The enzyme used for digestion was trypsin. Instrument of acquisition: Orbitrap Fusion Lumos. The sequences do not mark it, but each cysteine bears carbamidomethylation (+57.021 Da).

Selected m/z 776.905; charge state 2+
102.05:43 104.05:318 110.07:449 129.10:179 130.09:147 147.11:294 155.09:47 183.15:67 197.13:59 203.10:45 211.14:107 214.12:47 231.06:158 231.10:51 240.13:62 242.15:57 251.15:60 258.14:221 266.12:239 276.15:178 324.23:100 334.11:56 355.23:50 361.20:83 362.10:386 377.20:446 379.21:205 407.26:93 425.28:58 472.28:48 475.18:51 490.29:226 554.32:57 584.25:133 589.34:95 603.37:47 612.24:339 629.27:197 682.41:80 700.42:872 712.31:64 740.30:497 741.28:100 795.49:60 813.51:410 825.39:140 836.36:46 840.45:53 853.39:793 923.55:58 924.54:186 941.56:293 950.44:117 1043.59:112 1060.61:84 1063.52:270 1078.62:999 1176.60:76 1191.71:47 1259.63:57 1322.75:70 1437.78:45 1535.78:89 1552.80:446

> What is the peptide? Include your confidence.
DDMIHQLPLLTEK (99%)

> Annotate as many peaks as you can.
102.05 E immonium; 104.05 M immonium; 110.07 H immonium; 129.10 y(1)-H2O; 130.09 y(1)-NH3; 147.11 y(1); 183.15 LP-CO internal; 203.10 TE-CO internal; 211.14 LP internal; 231.06 b(2); 231.10 TE internal; 242.15 QL internal; 251.15 IH internal; 258.14 y(2)-H2O; 266.12 HQ internal; 276.15 y(2); 324.23 LPL internal; 334.11 a(3); 362.10 b(3); 377.20 y(3); 379.21 IHQ internal; 425.28 PLLT internal; 472.28 y(4)-H2O; 475.18 b(4); 490.29 y(4); 554.32 PLLTE internal; 584.25 a(5); 603.37 y(5); 612.24 b(5); 682.41 y(6)-H2O; 700.42 y(6); 712.31 a(6); 740.30 b(6); 795.49 y(7)-H2O; 813.51 y(7); 825.39 a(7); 836.36 b(7)-NH3; 853.39 b(7); 923.55 y(8)-H2O; 924.54 y(8)-NH3; 941.56 y(8); 950.44 b(8); 1060.61 y(9)-H2O; 1063.52 b(9); 1078.62 y(9); 1176.60 b(10); 1191.71 y(10); 1322.75 y(11); 1437.78 y(12); 1552.80 parent

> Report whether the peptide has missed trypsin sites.
No site was missed.

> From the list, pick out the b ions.
b2, b3, b4, b5, b6, b7, b8, b9 and b10.